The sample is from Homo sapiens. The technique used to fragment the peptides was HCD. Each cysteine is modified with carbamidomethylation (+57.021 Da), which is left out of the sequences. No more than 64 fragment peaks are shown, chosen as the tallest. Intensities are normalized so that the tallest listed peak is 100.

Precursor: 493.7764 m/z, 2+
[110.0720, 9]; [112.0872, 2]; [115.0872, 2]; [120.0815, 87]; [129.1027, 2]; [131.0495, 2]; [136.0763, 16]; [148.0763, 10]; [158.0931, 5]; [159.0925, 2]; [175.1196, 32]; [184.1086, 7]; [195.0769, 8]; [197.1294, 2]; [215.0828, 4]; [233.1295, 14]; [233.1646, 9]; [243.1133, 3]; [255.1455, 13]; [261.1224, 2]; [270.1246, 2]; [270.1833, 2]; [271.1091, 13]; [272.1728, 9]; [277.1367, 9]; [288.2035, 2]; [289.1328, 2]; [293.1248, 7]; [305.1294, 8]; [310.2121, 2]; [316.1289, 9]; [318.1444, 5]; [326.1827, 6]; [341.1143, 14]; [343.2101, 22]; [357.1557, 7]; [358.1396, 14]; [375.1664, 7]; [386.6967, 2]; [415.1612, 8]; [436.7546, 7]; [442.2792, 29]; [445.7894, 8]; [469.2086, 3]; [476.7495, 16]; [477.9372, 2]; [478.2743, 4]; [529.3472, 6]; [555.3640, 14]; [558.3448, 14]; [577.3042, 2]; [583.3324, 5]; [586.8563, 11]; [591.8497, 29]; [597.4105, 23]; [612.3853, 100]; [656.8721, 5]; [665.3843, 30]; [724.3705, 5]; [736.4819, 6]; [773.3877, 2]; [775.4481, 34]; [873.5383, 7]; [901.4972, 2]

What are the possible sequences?
NPYGLVAPR
Chance of being right: 0.99

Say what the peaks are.
612.3853 = y6; 775.4481 = y7; 175.1196 = y1; 442.2792 = y4; 343.2101 = y3; 136.0763 = imm(Y); 555.3640 = y5; 358.1396 = b3-17; 233.1295 = int PY-28; 255.1455 = y2-17; 272.1728 = y2; 415.1612 = b4-17; 195.0769 = b2-17; 184.1086 = a2; 357.1557 = b3-18; 436.7546 = y8^2+; 375.1664 = b3; 326.1827 = y3-17; 318.1444 = int PYG; 158.0931 = y1-17; 112.0872 = imm(R-17); 261.1224 = int PY; 270.1833 = int GLV

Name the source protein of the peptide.
Fermitin family homolog 3 (FERMT3, Q86UX7), residues 502 to 510.

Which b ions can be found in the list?
b3.